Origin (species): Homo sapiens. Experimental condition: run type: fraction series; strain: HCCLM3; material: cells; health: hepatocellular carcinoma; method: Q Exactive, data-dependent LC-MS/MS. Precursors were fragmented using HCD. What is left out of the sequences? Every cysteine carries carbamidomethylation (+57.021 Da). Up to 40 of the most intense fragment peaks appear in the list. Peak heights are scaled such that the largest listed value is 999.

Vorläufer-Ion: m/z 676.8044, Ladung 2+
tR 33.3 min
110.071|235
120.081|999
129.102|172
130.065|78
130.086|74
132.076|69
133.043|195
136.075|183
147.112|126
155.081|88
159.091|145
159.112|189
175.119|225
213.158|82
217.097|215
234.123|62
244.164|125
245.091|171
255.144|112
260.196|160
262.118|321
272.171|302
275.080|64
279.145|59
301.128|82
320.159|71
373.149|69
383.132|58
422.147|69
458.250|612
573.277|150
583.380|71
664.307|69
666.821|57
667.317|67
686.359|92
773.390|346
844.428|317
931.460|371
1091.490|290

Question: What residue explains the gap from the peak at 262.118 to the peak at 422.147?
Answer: The spacing comes out at 160.029. That corresponds to cysteine (C) with carbamidomethylation, residue mass 160.031.

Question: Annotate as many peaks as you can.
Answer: {"175.119": "y(1)", "272.171": "y(2)", "458.250": "y(3)", "573.277": "y(4)", "686.359": "y(5)", "773.390": "y(6)", "844.428": "y(7)", "931.460": "y(8)", "1091.490": "y(9)", "262.118": "b(2)", "422.147": "b(3)", "255.144": "y(2)-NH3", "245.091": "b(2)-NH3", "234.123": "a(2)", "275.080": "NC internal", "120.081": "imm. F", "133.043": "imm. C(cam)", "159.091": "imm. W"}

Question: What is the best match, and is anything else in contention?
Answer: FNCSASLDWPR, 99%

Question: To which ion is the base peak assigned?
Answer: The peak at m/z 120.081 is the ion imm. F, which here means the immonium ion of phenylalanine.

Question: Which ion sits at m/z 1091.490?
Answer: That peak, m/z 1091.490, is y(9): the last 9 residues (CSASLDWPR), charge 1+.

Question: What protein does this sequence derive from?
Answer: Ribosomal biogenesis protein LAS1L (LAS1L, Q9Y4W2), residues 454 to 464.

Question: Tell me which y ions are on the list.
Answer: y1, y2, y3, y4, y5, y6, y7, y8 and y9.